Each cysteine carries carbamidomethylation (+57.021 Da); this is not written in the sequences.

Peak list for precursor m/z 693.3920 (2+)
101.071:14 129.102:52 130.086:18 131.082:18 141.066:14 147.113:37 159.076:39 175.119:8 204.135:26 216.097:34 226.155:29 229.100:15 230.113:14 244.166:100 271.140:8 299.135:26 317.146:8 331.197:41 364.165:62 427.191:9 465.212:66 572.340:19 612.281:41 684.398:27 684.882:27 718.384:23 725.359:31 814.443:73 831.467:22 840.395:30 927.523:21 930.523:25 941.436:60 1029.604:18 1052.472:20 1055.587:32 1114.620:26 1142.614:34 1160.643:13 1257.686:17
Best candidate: RNLTLTDLQSPK (0.90)
PTMs: none
Monoisotopic mass: 1384.7674 Da
Matched intensity: 44%
Taxon: Homo sapiens
Precursor neutral mass: 1384.769 Da
Residues the ladder does not order: R1-D7
Marked peaks:
  101.071 imm. Q
  129.102 y1-H2O
  130.086 y1-NH3
  147.113 y1
  226.155 y2-H2O
  244.166 y2
  331.197 y3
  572.340 y5
  684.882 parent-NH3++
  814.443 b7
  927.523 b8
  1055.587 b9
  1114.620 a10
  1142.614 b10

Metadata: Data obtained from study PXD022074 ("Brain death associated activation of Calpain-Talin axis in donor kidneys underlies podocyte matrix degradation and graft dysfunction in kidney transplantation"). Taxonomy: Homo sapiens. Proteins were proteolysed with trypsin. Spectrometer: Q Exactive HF.